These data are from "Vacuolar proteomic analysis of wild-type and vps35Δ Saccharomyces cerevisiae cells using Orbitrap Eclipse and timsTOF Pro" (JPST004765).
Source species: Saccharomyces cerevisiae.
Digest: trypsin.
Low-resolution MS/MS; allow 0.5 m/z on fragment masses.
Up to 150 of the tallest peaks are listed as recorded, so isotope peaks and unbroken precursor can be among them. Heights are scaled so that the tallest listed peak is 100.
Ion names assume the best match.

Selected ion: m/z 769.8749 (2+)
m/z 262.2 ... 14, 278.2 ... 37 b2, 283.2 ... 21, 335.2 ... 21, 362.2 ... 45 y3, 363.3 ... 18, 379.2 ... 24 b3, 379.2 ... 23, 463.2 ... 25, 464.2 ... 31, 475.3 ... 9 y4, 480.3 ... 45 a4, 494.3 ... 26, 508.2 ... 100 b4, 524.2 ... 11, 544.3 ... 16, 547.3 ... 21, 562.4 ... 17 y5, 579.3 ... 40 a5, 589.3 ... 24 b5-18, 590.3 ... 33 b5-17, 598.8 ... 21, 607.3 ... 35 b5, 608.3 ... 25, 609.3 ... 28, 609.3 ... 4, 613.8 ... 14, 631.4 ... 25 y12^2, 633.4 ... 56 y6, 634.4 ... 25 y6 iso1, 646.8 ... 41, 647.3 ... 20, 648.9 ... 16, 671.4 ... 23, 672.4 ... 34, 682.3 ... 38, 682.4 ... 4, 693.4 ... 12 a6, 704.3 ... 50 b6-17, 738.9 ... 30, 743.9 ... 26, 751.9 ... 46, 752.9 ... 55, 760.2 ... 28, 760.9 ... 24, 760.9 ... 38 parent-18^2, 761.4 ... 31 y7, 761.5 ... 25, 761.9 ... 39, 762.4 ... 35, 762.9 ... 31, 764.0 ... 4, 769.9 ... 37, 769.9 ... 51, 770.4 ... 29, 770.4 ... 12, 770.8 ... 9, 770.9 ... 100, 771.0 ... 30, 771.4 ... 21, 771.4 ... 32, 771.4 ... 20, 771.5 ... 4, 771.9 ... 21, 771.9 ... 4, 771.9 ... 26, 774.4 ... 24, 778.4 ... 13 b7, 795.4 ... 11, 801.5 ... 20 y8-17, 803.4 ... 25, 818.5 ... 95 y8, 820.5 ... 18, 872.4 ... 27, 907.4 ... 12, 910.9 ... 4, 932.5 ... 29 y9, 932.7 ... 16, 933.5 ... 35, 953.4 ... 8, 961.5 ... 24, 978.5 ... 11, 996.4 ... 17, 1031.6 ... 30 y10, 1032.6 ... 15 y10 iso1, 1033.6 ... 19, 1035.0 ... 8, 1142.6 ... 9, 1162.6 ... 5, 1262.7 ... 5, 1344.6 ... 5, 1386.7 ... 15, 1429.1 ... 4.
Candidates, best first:
#1 YNTEVNGQASITNK - 99%
Modified residues: none
Chemical formula: C64H103N19O25
Theoretical neutral mass: 1537.7372 Da
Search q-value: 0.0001
Protein: Transcription factor tau 131 kDa subunit (TFC4, P33339)
Taxon: Saccharomyces cerevisiae
Observed mass: 1537.735 Da